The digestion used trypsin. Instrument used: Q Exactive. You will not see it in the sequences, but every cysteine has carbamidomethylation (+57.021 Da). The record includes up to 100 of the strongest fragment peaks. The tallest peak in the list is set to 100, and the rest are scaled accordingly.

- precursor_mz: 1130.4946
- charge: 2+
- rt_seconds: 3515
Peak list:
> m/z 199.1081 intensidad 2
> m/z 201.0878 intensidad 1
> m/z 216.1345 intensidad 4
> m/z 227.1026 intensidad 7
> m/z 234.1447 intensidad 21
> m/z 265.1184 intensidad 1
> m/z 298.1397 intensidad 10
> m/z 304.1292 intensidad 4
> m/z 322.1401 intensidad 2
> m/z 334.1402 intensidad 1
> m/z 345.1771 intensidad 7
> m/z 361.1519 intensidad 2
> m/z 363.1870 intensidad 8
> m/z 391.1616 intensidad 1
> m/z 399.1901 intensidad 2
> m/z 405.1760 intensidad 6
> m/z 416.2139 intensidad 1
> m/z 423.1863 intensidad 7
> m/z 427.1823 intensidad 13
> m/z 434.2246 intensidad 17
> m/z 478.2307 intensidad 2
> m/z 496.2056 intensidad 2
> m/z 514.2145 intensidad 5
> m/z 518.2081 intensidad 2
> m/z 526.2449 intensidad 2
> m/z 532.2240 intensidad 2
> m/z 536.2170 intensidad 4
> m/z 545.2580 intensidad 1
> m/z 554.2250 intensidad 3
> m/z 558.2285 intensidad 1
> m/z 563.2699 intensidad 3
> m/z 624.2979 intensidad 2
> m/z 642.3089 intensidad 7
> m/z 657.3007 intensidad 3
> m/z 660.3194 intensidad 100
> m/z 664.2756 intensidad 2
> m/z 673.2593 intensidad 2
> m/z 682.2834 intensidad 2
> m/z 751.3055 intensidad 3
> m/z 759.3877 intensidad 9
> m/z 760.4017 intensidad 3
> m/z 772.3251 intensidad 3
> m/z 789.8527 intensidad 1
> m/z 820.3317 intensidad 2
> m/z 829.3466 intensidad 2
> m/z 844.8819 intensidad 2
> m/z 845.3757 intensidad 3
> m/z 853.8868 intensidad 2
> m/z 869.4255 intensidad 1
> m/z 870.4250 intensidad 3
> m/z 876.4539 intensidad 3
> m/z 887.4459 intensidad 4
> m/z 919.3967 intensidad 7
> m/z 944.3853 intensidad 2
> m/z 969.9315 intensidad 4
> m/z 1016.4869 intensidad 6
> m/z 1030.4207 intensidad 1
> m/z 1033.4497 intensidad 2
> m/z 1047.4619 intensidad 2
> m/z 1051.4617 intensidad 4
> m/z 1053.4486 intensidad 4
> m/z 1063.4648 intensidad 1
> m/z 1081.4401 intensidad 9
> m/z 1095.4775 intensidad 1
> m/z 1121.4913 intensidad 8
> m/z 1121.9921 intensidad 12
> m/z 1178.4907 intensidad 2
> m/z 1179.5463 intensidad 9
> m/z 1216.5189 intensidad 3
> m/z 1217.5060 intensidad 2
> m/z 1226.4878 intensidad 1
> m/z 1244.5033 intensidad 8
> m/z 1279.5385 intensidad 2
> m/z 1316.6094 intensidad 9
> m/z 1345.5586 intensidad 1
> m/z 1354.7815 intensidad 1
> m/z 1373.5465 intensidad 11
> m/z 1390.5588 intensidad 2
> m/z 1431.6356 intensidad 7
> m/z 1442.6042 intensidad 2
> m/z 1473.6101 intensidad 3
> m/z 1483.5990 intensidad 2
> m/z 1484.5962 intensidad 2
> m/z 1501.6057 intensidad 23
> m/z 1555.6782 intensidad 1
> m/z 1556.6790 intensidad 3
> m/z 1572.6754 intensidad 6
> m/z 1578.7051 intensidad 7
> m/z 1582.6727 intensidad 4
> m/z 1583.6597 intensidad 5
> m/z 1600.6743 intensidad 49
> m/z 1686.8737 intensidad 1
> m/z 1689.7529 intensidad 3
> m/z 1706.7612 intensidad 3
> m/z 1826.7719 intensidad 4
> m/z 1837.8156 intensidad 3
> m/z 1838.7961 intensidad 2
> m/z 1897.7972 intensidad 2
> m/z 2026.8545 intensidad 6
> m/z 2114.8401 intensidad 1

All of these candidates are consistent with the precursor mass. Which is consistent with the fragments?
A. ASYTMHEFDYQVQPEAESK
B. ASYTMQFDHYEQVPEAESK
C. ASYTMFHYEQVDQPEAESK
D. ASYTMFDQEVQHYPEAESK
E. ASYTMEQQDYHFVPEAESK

B, namely ASYTMQFDHYEQVPEAESK.

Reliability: 0.99
Annotation: int PE-CO (199.1081) | int EA (201.0878) | y2-H2O (216.1345) | int PE (227.1026) | y2 (234.1447) | int YT (265.1184) | int PEA (298.1397) | b3-H2O (304.1292) | b3 (322.1401) | y3-H2O (345.1771) | int TMQ (361.1519) | y3 (363.1870) | int QFD (391.1616) | b4-H2O (405.1760) | y4-H2O (416.2139) | b4 (423.1863) | int PEAE (427.1823) | y4 (434.2246) | int PEAES (514.2145) | b9-H2O++ (532.2240) | b5-H2O (536.2170) | y5-H2O (545.2580) | b5 (554.2250) | int HYEQ (558.2285) | y5 (563.2699) | y6-H2O (642.3089) | y6 (660.3194) | b6-H2O (664.2756) | b6 (682.2834) | b12++ (751.3055) | y7 (759.3877) | y13++ (789.8527) | b7 (829.3466) | y14-H2O++ (844.8819) | y14-NH3++ (845.3757) | y14++ (853.8868) | y8-NH3 (870.4250) | y8 (887.4459) | y15++ (919.3967) | b8 (944.3853) | y16++ (969.9315) | y9 (1016.4869) | y17++ (1051.4617) | a9 (1053.4486) | b9 (1081.4401) | p-H2O++ (1121.4913) | p-NH3++ (1121.9921) | y10 (1179.5463) | b10-H2O (1226.4878) | b10 (1244.5033) | y11 (1316.6094) | a11 (1345.5586) | b11 (1373.5465) | y12 (1431.6356) | a12 (1473.6101) | b12-H2O (1483.5990) | b12-H2O isotope (1484.5962) | b12 (1501.6057) | a13 (1572.6754) | y13 (1578.7051) | b13-H2O (1582.6727) | b13-NH3 (1583.6597) | b13 (1600.6743) | y14-NH3 (1689.7529) | y14 (1706.7612) | b15 (1826.7719) | y15 (1837.8156) | b16 (1897.7972) | b17 (2026.8545)